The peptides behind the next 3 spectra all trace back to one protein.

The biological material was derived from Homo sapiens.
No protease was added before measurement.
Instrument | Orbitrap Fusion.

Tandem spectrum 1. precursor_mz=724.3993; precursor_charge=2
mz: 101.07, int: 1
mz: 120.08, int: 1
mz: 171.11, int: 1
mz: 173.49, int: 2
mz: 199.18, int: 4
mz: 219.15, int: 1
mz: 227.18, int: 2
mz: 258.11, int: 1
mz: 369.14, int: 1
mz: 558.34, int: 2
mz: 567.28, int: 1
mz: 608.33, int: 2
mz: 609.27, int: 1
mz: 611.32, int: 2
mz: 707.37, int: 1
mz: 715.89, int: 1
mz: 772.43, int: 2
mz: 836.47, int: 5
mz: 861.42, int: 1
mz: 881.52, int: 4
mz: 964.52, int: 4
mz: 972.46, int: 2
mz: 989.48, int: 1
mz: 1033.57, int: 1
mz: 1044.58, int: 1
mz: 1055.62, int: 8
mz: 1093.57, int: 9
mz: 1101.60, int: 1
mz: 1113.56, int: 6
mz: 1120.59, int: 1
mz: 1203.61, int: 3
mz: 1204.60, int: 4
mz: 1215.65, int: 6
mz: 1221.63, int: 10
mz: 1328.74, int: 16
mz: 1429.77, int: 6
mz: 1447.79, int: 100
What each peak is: 567.28 y5, 836.47 y7, 964.52 y8, 1093.57 y9, 1221.63 y10, 611.32 y10 2+, 227.18 b2, 881.52 b7, 1044.58 b8, 1101.60 b9, 1215.65 b10, 608.33 b10 2+, 1328.74 b11, 1203.61 y10-H2O, 1204.60 y10-NH3, 199.18 a2, 715.89 p-NH3 2+, 1447.79 p, 101.07 imm(Q)
Possible sequences: {"LIQEQLRYGNLT": "very high, 99%"}

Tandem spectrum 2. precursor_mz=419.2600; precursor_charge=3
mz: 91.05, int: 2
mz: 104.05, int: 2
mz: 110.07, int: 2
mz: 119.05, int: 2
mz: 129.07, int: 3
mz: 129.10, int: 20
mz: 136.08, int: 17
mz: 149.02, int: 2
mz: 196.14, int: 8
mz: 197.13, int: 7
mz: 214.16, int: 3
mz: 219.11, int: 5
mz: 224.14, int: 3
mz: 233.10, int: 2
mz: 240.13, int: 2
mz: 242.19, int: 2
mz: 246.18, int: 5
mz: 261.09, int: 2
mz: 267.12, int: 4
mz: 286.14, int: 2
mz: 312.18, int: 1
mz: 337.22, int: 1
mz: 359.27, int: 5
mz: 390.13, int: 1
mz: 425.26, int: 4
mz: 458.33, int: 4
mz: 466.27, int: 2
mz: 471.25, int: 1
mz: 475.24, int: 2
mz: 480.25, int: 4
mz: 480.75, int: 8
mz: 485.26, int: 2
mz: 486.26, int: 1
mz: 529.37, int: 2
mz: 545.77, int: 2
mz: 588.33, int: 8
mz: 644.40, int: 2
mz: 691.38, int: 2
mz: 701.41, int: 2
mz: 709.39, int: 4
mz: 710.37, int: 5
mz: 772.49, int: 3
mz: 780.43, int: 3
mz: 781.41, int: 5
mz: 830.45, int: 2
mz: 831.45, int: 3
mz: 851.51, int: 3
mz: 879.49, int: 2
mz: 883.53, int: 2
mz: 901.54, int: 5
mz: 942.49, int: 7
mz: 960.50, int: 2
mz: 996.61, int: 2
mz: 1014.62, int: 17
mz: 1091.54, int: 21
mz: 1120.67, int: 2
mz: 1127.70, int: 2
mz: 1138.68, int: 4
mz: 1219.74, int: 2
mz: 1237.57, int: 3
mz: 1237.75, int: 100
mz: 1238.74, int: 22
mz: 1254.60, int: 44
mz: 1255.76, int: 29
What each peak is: 246.18 y2, 359.27 y3, 458.33 y4, 529.37 y5, 644.40 y6, 772.49 y7, 901.54 y8, 1014.62 y9, 1127.70 y10, 1138.68 b10, 883.53 y8-H2O, 996.61 y9-H2O, 224.14 b2-H2O, 337.22 b3-H2O, 466.27 b4-H2O, 709.39 b6-H2O, 710.37 b6-NH3, 780.43 b7-H2O, 781.41 b7-NH3, 879.49 b8-H2O, 1120.67 b10-H2O, 214.16 a2, 1255.76 p
Possible sequences: {"QILEKDAVIKV": "very high, 99%"}
Apparently also in the isolation window: YMEEIYHRI, 3+, precursor 418.54. Ions: 425.26 y3, 588.33 y4, 701.41 y5, 830.45 y6

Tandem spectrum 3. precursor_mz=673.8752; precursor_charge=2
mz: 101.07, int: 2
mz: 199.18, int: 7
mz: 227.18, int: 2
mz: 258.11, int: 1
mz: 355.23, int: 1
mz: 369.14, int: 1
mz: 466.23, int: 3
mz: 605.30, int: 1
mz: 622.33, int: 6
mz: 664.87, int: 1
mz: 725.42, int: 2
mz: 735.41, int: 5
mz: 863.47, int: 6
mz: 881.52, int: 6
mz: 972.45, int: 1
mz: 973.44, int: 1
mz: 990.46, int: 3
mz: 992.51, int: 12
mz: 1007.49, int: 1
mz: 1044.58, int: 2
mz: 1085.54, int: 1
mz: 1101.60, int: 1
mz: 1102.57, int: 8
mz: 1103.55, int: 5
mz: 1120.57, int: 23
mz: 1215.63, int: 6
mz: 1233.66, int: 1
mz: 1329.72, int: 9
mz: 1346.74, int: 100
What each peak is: 466.23 y4, 622.33 y5, 735.41 y6, 863.47 y7, 992.51 y8, 1120.57 y9, 1233.66 y10, 227.18 b2, 355.23 b3, 725.42 b6, 881.52 b7, 1044.58 b8, 1101.60 b9, 605.30 y5-NH3, 1102.57 y9-H2O, 1103.55 y9-NH3, 199.18 a2, 664.87 p-H2O 2+, 1346.74 p, 258.11 int. QE, 101.07 imm(Q)
Possible sequences: {"LIQEQLRYGNL": "very high, 99%"}

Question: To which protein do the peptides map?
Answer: Angiomotin-like protein 2 (AMOTL2, Q9Y2J4).

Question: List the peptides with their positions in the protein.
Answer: LIQEQLRYGNL (15-25), LIQEQLRYGNLT (15-26), QILEKDAVIKV (635-645).

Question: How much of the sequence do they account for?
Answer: Sequence coverage is 3% (23 of 779 residues).